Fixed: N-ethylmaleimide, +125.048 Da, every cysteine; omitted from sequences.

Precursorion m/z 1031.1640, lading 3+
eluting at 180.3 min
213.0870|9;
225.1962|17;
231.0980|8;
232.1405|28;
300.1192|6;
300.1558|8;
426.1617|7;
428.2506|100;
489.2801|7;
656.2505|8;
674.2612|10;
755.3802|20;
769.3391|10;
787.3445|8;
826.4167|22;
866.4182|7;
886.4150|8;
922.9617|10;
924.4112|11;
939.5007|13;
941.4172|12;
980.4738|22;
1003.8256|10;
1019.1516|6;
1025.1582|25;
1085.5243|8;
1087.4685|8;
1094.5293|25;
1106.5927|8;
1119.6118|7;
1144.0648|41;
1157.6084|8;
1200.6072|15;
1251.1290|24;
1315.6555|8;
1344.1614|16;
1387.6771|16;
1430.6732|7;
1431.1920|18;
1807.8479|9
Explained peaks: 232.1405 (y2) | 755.3802 (y7) | 826.4167 (y8) | 939.5007 (y9) | 1157.6084 (y11) | 866.4182 (y16²⁺) | 922.9617 (y17²⁺) | 980.4738 (y18²⁺) | 1094.5293 (y20²⁺) | 1144.0648 (y21²⁺) | 1200.6072 (y22²⁺) | 1251.1290 (y23²⁺) | 1315.6555 (y24²⁺) | 1344.1614 (y25²⁺) | 1431.1920 (y27²⁺) | 231.0980 (b2) | 1430.6732 (b27²⁺) | 1085.5243 (y20-H2O²⁺) | 213.0870 (b2-H2O) | 300.1192 (b3-H2O) | 674.2612 (b7-H2O) | 787.3445 (b8-H2O) | 886.4150 (b9-H2O) | 1025.1582 (precursor-H2O³⁺)
Candidates, best first:
1. ETSSGETIVEVDLSKEDDAFLAGHTIDGR (firm)
Formula: C130H207N35O52 | Monoisotopic mass: 3090.4629 Da | Matched intensity: 60% | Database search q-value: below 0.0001 | Neutral mass: 3090.470 Da | Order taken from the database: E1-T2, E10-V11, S14-D18, A19-F20, G23-D27, G28-R29

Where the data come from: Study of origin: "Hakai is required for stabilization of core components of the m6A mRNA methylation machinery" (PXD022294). In terms of species, the sample is from Drosophila melanogaster. Sample conditions: strain: S2R+; material: cells; genotype: control knockdown (lacZ dsRNA). Digestion: trypsin. Mass spectrometer: Q Exactive Plus. Fragmentation method: HCD.